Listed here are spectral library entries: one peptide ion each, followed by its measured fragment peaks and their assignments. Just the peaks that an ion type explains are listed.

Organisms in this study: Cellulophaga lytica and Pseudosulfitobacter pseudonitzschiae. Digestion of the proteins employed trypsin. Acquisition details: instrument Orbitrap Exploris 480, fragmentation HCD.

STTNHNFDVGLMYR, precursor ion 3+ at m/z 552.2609
- (120.0807, 8) [imm F]
- (161.0919, 15) [a2]
- (175.1190, 16) [y1]
- (189.0872, 11) [b2]
- (338.1827, 13) [y2]
- (450.1831, 7) [b8-H2O²⁺]
- (469.2231, 40) [y3]
- (582.3074, 16) [y4]
- (639.3286, 100) [y5]
- (655.2768, 7) [b6]
- (733.8478, 8) [y12²⁺]
- (738.3962, 22) [y6]
- (853.4232, 13) [y7]
- (917.3737, 29) [b8]
- (1073.4622, 8) [b10]
Assignment confidence: almost certain

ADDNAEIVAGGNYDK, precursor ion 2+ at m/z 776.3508
- (129.1024, 6) [y1-H2O]
- (186.0878, 5) [int(NA)]
- (187.0716, 8) [b2]
- (230.0787, 8) [int(DN)]
- (262.1391, 7) [y2]
- (301.1129, 6) [int(DNA)]
- (302.0975, 9) [b3]
- (345.1041, 5) [int(DDN)]
- (399.1156, 10) [b4-NH3]
- (416.1408, 17) [b4]
- (425.2004, 10) [y3]
- (430.1563, 6) [int(DNAE)]
- (459.1848, 5) [a5]
- (470.1524, 16) [b5-NH3]
- (487.1787, 28) [b5]
- (539.2433, 6) [y4]
- (596.2701, 12) [y5]
- (598.2105, 5) [b6-H2O]
- (599.1953, 22) [b6-NH3]
- (616.2225, 17) [b6]
- (653.2891, 53) [y6]
- (707.3041, 4) [y7-NH3]
- (712.2755, 8) [b7-NH3]
- (724.3268, 86) [y7]
- (729.3059, 7) [b7]
- (823.3954, 100) [y8]
- (936.4794, 65) [y9]
- (1047.5059, 6) [y10-H2O]
- (1065.5205, 53) [y10]
- (1136.5591, 17) [y11]
- (1250.5947, 5) [y12]
Assignment confidence: almost certain

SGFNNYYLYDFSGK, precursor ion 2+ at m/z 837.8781
- (120.0807, 62) [imm F]
- (129.1023, 7) [y1-H2O]
- (136.0755, 8) [imm Y]
- (147.1128, 6) [y1]
- (204.1344, 11) [y2]
- (229.0935, 8) [int(NN)]
- (262.1183, 11) [int(FN)]
- (291.1671, 22) [y3]
- (292.1295, 10) [b3]
- (389.1455, 4) [b4-NH3]
- (392.1546, 7) [int(NNY)]
- (406.1730, 11) [b4]
- (438.2347, 30) [y4]
- (503.1886, 24) [b5-NH3]
- (520.2146, 8) [b5]
- (553.2617, 36) [y5]
- (665.2715, 4) [b6-H2O]
- (666.2520, 16) [b6-NH3]
- (683.2820, 11) [b6]
- (716.3252, 56) [y6]
- (829.4122, 56) [y7]
- (992.4726, 100) [y8]
- (1155.5349, 39) [y9]
- (1269.5773, 22) [y10]
- (1383.6251, 13) [y11]
Assignment confidence: almost certain